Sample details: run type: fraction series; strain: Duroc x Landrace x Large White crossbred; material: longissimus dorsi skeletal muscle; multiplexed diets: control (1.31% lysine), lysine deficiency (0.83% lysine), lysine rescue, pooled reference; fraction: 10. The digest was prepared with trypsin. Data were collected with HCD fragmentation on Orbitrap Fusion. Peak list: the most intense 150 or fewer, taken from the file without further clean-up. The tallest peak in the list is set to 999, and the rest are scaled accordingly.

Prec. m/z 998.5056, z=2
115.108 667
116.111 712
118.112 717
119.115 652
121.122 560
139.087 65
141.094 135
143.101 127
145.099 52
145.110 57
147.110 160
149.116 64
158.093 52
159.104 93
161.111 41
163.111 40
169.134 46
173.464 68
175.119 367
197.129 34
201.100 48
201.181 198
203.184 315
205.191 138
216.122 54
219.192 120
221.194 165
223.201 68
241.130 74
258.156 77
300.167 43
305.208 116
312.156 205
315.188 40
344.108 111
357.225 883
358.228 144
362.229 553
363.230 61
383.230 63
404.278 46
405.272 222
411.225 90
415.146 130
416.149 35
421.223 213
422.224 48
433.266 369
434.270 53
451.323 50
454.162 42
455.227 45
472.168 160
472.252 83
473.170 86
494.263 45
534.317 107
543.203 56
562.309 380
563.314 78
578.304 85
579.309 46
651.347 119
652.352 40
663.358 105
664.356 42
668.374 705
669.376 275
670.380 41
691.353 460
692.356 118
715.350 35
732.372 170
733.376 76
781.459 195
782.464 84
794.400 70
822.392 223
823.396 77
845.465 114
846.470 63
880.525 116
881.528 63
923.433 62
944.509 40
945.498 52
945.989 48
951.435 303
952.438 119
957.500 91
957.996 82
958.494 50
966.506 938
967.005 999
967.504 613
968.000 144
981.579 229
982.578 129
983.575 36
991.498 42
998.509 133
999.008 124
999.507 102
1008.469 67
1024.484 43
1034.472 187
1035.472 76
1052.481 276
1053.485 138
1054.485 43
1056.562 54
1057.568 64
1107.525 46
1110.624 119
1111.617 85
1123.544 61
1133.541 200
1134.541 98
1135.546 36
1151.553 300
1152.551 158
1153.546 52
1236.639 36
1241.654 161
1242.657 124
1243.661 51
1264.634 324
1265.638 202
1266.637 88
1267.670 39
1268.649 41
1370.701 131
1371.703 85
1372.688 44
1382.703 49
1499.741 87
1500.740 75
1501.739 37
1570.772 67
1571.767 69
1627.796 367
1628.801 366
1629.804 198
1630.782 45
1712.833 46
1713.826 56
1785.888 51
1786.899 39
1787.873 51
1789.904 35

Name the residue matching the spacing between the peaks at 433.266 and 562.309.
The observed gap, 129.043, agrees with the residue mass of glutamate (E), 129.043.

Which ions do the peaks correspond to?
y1 +R 175.119; y3 +VM[Oxidation] 421.223; y6 +PVD 732.372; y7 +I 845.465; y8 +V 944.509; b1 +[iTRAQ8plex]-G 362.229; b2 +A 433.266; b3 +E 562.309; b4 +E 691.353; b5 +M 822.392; b6 +E 951.435; b7 +T 1052.481; b8 +V 1151.553; b9 +I 1264.634; y1-NH3 158.093; y2-CH4SO 258.156; y3-CH4SO 357.225; y4-CH4SO 472.252; y6-CH4SO 668.374; y6-NH3 715.350; y8-CH4SO 880.525; y11-CH4SO 1241.654; y13-CH4SO 1499.741; y14-CH4SO 1570.772; b7-H2O 1034.472; b8-H2O 1133.541; a2 405.272; a3 534.317; a4 663.358; a5 794.400; a7 1024.484; a9 1236.639; precursor-CH4SO++ 966.506; PVD internal 312.156; PVDV internal 411.225; reporter ion 115.108; reporter ion 116.111; reporter ion 118.112; reporter ion 119.115; reporter ion 121.122; y3-CH4SO iso1 358.228; b1 iso1 363.230; y3 iso1 422.224; b2 iso1 434.270; b3 iso1 563.314; a4 iso1 664.356; y6-CH4SO iso1 669.376; y6-CH4SO iso2 670.380; b4 iso1 692.356; y6 iso1 733.376; b5 iso1 823.396; y7 iso1 846.470; y8-CH4SO iso1 881.528; b6 iso1 952.438; precursor-CH4SO++ iso1 967.005; precursor-CH4SO++ iso2 967.504; precursor-CH4SO++ iso3 968.000; b7-H2O iso1 1035.472; b7 iso1 1053.485; b7 iso2 1054.485; b8-H2O iso1 1134.541; b8-H2O iso2 1135.546; b8 iso1 1152.551; b8 iso2 1153.546; y11-CH4SO iso1 1242.657; y11-CH4SO iso2 1243.661; b9 iso1 1265.638; b9 iso2 1266.637; y13-CH4SO iso1 1500.740; y13-CH4SO iso2 1501.739; y14-CH4SO iso1 1571.767

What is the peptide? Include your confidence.
[iTRAQ8plex]-GAEEMETVIPVDVM[Oxidation]R
Est. probability: 0.99